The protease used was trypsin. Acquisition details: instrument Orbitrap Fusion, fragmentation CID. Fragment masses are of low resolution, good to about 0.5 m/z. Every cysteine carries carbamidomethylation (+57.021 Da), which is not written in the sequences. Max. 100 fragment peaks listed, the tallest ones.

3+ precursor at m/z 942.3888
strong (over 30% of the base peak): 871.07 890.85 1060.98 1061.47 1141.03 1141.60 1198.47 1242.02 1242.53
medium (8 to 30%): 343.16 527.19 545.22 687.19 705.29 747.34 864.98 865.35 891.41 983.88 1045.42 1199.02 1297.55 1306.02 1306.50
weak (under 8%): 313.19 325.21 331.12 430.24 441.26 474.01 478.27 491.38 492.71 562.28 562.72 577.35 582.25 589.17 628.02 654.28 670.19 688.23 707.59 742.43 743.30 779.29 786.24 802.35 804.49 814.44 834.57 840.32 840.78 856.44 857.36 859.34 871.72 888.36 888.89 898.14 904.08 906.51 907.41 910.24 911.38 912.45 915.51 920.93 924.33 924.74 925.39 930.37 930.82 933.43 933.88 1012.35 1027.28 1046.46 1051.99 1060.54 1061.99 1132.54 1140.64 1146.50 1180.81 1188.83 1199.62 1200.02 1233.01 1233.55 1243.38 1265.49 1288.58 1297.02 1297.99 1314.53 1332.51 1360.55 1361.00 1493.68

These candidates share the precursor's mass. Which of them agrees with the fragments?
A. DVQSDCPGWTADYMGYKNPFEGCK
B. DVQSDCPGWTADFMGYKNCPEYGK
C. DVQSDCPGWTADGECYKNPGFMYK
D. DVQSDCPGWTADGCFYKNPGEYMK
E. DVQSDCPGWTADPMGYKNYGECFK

(C)
Matched b and y ions: 23 for A, 21 for B, 26 for C, 22 for D and 22 for E.

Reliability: 99%
Peak annotations: 325.21: b3-H2O; 343.16: b3; 430.24: b4; 441.26: y3; 527.19: b5-H2O; 545.22: b5; 687.19: b6-H2O; 705.29: b6; 742.43: y6; 743.30: y6 13C; 747.34: y12++; 802.35: b7; 856.44: y7; 857.36: y7 13C; 859.34: b8; 871.07: y22+++; 890.85: y15++; 983.88: y16++; 1045.42: b9; 1046.46: b9 13C; 1060.98: y18++; 1141.03: y19++; 1146.50: b10; 1198.47: y20++; 1242.02: y21++; 1306.50: y22++; 1332.51: b12; 1493.68: y12